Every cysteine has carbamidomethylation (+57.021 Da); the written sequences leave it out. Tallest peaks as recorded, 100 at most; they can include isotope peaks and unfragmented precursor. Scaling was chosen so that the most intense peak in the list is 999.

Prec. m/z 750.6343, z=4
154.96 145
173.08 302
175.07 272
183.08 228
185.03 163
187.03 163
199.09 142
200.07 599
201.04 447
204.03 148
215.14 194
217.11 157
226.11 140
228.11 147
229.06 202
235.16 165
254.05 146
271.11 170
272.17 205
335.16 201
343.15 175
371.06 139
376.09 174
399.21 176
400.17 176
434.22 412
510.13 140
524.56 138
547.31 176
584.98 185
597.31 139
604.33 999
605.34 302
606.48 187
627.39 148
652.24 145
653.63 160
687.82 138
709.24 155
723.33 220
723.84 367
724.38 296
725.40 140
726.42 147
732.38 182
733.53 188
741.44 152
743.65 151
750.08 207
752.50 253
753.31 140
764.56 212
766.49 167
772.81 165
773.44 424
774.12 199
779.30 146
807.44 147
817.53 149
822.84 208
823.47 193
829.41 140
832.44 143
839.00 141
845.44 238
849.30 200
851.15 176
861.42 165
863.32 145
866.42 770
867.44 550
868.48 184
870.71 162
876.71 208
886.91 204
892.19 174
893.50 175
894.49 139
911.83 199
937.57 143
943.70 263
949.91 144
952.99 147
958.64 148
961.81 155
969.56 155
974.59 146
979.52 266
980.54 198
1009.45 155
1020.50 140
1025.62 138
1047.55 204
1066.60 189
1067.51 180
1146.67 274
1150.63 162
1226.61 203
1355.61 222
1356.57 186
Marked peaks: 175.07 is y1; 183.08 is b2-NH3; 200.07 is b2; 271.11 is b3; 335.16 is y2; 399.21 is b4; 434.22 is y3; 547.31 is y4; 604.33 is y5; 605.34 is y5 13C; 652.24 is b7; 723.84 is b14^2+; 732.38 is b8-NH3; 845.44 is b9-NH3; 866.42 is y7; 867.44 is y7 13C; 886.91 is b17^2+; 979.52 is y8; 980.54 is y8 13C; 1066.60 is y9; 1226.61 is y10; 1355.61 is y11; 1356.57 is y11 13C
Assignment: AQAQPGVPLRELGQVVECSLDFGLVCR at M+1 - possible; or AQAQPGVPLRELGQ[+0.9840]VVECSLDFGLVCR - unlikely; or AQAQ[+0.9840]PGVPLRELGQVVECSLDFGLVCR - unlikely
Observed mass: 2998.508 Da (M+1 peak)

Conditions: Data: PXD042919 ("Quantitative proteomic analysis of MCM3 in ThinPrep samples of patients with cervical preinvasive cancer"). The sample originates from Homo sapiens. Proteins were proteolysed with trypsin. Expect fragment mass errors of up to 0.5 m/z.